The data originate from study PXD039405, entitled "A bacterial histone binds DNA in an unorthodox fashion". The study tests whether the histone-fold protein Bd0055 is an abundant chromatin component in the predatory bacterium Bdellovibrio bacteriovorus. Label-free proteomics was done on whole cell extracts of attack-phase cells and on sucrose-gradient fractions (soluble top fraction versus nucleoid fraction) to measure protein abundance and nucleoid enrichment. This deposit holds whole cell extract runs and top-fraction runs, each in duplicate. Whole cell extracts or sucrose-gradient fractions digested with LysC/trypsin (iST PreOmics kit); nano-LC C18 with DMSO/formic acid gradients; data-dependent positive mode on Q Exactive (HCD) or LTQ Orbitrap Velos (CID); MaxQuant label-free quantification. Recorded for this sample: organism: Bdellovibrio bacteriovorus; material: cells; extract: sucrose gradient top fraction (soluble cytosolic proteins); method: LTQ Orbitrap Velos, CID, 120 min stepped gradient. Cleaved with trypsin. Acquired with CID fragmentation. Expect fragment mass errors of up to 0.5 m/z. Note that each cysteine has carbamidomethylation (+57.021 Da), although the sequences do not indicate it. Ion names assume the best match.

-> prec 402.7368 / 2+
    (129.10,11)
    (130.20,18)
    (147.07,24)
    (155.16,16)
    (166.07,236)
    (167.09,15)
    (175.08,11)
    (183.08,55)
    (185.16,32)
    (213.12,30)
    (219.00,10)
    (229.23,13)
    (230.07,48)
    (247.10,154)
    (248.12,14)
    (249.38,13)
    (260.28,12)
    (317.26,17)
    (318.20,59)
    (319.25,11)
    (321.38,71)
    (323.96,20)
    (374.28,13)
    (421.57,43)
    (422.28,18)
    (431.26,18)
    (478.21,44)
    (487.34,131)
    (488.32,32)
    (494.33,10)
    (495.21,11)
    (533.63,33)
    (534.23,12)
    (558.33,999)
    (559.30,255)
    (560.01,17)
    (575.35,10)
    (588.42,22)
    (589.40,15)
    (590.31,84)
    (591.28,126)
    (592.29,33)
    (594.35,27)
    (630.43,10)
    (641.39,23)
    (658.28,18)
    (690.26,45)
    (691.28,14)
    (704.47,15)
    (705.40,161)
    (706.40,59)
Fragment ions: 147.07 -> y1, 487.34 -> y5, 558.33 -> y6, 705.40 -> y7, 247.10 -> b2, 318.20 -> b3, 230.07 -> b2-17, 559.30 -> y6 isotope, 706.40 -> y7 isotope
Plausible peptides:
- VM[Oxidation]AIGGLK	99%
Mods: oxidation on M2
Molecular formula: C35H65N9O10S
Monoisotopic mass: 803.4575 Da
Bonds covered: 4 of 7
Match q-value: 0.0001
Source protein: Lon protease (lon, A0A161PEK6)
Protein positions: 744-751
Protein's organism: Bdellovibrio bacteriovorus
Precursor neutral mass: 803.459 Da
Stretches of unproven order: I4-L7